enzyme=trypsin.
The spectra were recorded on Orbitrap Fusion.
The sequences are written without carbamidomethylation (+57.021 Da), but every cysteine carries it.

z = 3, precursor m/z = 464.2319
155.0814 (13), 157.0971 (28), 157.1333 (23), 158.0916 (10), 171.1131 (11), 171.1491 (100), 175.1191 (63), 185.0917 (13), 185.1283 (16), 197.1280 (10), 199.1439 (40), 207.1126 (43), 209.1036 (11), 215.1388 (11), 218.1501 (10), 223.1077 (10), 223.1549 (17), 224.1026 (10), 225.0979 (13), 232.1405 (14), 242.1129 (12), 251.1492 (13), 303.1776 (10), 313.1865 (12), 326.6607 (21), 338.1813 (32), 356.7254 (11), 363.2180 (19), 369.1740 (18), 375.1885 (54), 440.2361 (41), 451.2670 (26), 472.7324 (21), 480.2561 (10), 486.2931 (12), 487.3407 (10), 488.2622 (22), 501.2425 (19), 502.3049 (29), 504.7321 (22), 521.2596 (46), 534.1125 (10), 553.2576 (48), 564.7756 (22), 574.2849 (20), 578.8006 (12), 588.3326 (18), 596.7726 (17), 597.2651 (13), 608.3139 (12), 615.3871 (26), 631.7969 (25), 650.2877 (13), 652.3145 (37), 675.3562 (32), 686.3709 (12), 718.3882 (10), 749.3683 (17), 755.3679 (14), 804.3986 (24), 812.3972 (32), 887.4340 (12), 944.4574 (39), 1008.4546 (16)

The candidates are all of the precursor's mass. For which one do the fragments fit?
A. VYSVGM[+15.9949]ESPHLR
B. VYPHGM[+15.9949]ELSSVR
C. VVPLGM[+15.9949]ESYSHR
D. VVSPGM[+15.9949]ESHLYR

D (VVSPGM[+15.9949]ESHLYR). How many b and y ions match? 3 for A, 2 for B, 3 for C and 10 for D.

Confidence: almost certain
Explained peaks: 175.1191 y1, 338.1813 y2, 451.2670 y3, 675.3562 y5, 804.3986 y6, 1008.4546 y8, 504.7321 y8++, 553.2576 y9++, 369.1740 y9+++, 596.7726 y10++, 199.1439 b2, 158.0916 y1-NH3, 887.4340 y7-CH4SO, 944.4574 y8-CH4SO, 472.7324 y8-CH4SO++, 521.2596 y9-CH4SO++, 564.7756 y10-CH4SO++, 171.1491 a2, 224.1026 SPG-H2O internal, 242.1129 SPG internal, 501.2425 SHLY internal
Likely co-fragmented peptide: QNYSFPPDHGAR/3 at m/z 463.55, with 303.1776 y3, 440.2361 y4, 652.3145 y6, 749.3683 y7